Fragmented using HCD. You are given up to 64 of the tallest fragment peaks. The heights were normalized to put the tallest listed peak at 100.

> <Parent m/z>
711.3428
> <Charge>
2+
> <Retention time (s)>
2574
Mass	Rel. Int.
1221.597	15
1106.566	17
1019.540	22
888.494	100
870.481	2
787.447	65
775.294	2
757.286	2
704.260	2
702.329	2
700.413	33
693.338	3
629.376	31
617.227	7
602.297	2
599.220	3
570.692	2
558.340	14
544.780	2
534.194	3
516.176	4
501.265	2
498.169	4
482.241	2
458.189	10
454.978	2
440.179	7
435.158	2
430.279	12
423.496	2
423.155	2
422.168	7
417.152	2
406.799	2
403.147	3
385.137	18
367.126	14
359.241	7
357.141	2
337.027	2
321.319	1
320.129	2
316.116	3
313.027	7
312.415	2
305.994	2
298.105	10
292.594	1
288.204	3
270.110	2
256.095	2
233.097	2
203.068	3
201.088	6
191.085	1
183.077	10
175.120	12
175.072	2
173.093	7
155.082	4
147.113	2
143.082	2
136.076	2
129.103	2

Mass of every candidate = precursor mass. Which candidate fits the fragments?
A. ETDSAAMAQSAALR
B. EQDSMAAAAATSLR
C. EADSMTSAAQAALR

The answer is C. Counting the matched b and y ions gives 4 for A, 2 for B and 16 for C.

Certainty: confident
Explained peaks:
m/z 143.08: int(AA)
m/z 173.09: a2
m/z 175.07: int(DS-CO)
m/z 175.12: y1
m/z 183.08: b2-H2O
m/z 201.09: b2
m/z 203.07: int(DS)
m/z 233.10: int(MT)
m/z 288.20: y2
m/z 298.11: b3-H2O
m/z 316.12: b3
m/z 320.13: int(SMT)
m/z 359.24: y3
m/z 385.14: b4-H2O
m/z 403.15: b4
m/z 430.28: y4
m/z 435.16: int(DSMT)
m/z 501.27: y10-H2O++
m/z 516.18: b5-H2O
m/z 534.19: b5
m/z 544.78: y11-H2O++
m/z 558.34: y5
m/z 602.30: y12-H2O++
m/z 617.23: b6-H2O
m/z 629.38: y6
m/z 700.41: y7
m/z 704.26: b7-H2O
m/z 775.29: b8-H2O
m/z 787.45: y8
m/z 870.48: y9-H2O
m/z 888.49: y9
m/z 1019.54: y10
m/z 1106.57: y11
m/z 1221.60: y12